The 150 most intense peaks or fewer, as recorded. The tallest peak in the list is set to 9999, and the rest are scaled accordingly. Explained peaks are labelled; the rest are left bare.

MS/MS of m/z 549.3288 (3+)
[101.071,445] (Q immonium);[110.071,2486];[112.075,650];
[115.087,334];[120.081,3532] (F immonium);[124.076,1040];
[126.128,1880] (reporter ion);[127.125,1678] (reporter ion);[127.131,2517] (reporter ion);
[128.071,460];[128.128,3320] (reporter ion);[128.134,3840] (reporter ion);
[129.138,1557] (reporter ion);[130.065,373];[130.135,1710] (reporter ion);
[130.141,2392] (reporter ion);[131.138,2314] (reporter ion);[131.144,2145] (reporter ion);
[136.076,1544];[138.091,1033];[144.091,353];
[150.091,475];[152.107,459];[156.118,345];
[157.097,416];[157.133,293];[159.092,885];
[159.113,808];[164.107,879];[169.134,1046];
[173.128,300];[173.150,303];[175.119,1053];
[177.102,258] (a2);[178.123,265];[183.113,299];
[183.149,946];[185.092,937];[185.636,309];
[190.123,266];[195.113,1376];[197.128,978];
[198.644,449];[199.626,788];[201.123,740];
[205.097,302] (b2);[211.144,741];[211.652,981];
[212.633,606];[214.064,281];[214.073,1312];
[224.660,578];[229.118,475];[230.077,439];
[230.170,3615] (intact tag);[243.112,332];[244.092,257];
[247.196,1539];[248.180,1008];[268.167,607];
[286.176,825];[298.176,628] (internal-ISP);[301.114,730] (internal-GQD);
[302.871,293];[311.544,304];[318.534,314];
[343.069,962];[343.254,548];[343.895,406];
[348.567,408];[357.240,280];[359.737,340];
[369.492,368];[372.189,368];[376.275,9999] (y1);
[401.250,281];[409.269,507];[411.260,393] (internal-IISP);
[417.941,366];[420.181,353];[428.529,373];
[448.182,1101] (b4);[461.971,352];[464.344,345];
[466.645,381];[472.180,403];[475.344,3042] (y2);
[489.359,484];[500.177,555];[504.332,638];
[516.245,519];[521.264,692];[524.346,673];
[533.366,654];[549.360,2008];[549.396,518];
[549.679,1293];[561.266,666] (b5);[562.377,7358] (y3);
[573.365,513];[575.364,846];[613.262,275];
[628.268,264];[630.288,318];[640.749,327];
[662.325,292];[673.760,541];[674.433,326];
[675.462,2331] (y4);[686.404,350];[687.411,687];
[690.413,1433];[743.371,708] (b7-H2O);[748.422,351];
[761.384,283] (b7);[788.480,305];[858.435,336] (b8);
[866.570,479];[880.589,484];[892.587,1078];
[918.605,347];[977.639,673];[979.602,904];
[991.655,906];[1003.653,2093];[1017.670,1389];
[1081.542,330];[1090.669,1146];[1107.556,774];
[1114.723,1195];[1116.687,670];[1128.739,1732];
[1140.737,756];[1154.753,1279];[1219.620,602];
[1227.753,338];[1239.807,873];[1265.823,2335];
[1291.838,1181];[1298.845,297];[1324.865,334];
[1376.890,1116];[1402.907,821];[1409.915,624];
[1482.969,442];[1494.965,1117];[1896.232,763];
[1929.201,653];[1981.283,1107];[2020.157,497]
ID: FGQDIISPLLSVK(+229.16)
ID confidence: high
PTMs: a TMT 6/10/11-plex tag on K13; Formula: C74[13C]4H129N16[15N]O21; Precursor error: -0.5 ppm; Matched intensity: 41%; Bonds covered: 9 of 12; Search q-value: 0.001; Source protein: Sec1 family domain-containing protein 1 (SCFD1, Q8WVM8); Residues: 51-63; Organism: Homo sapiens; Observed mass: 1644.965 Da; Stretches of unproven order: F1-G2, Q3-D4, I6-S7

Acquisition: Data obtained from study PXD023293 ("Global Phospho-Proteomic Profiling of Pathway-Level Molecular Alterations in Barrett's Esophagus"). This sample is of Homo sapiens origin. Protease used: trypsin. The experiment used Q Exactive HF-X as its mass spectrometer. The software merged each recognised isotope cluster into one peak at charge 1.